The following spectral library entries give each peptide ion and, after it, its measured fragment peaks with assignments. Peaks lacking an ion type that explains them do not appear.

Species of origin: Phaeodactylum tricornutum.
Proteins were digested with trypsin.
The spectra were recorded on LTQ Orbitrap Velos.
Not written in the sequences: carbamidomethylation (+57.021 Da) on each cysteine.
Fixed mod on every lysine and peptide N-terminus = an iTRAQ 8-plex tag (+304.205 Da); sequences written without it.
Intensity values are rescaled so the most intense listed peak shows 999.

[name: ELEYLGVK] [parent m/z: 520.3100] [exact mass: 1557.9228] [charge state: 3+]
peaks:
102.055 = 46 "immonium E"
129.102 = 78 "int(GV-CO)"
136.076 = 561 "immonium Y"
157.097 = 71 "int(GV)"
171.112 = 34 "int(LG)"
226.160 = 29 "y1++"
249.160 = 34 "int(YL-CO)"
275.695 = 55 "y2++"
277.154 = 27 "int(YL)"
304.207 = 26 "y3++"
305.209 = 81 "whole tag"
360.748 = 77 "y4++"
434.251 = 89 "b1"
451.314 = 979 "y1"
514.310 = 29 "precursor-H2O+++"
547.334 = 70 "b2"
550.383 = 168 "y2"
607.404 = 999 "y3"
676.378 = 717 "b3"
720.489 = 130 "y4"
811.444 = 27 "a4"
821.426 = 27 "b4-H2O"
839.441 = 776 "b4"
883.554 = 28 "y5"
952.530 = 128 "b5"
1009.547 = 406 "b6"
$$$$
Probability correct: 0.99